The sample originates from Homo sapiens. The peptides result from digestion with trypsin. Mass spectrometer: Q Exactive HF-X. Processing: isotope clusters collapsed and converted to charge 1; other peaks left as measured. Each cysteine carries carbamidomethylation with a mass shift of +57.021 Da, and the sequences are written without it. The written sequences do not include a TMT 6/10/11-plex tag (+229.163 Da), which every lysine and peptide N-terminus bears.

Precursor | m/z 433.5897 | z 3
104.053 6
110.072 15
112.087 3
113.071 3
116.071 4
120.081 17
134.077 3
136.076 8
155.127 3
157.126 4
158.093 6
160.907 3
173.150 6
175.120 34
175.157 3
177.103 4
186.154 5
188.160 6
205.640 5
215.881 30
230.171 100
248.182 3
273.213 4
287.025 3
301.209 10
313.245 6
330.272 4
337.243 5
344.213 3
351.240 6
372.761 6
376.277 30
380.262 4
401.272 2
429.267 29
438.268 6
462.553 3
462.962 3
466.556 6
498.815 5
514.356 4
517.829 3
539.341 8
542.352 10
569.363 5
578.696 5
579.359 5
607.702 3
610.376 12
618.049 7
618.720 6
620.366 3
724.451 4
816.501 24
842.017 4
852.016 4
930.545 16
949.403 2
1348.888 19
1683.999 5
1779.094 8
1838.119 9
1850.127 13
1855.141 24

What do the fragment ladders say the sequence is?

The precursor m/z of 433.5897 at charge 3+ translates to a neutral mass of 1297.747 Da.

Stepping through the y ions from the C-terminus, beginning from water plus a proton (19.018):
y1 376.277: +357.259 = K(+229.16)
y2 539.341: +163.064 = Y
y3 610.376: +71.035 = A
From the final y ion to the whole peptide (MH+): 688.38 = a gap, not read here

From the N-terminus, the b series, with one proton (1.007) as its origin:
b1 301.209: +300.202 = A with the terminal +229.16
b2 429.267: +128.058 = Q
b3 542.352: +113.085 = L/I

From b 542.352, y 610.376 and the neutral mass: 147.03 = M(+15.99)

This spectrum was matched to AQIM(+15.99)AYK, which has a computed mass of 1297.747 Da. The steps do not tell L from I, so the letters chosen there are not shown by the ladders.

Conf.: 0.99
Identified fragments: 104.053: immonium M | 136.076: immonium Y | 230.171: whole tag | 273.213: a1 | 301.209: b1 | 376.277: y1 | 401.272: a2 | 429.267: b2 | 514.356: a3 | 539.341: y2 | 542.352: b3 | 610.376: y3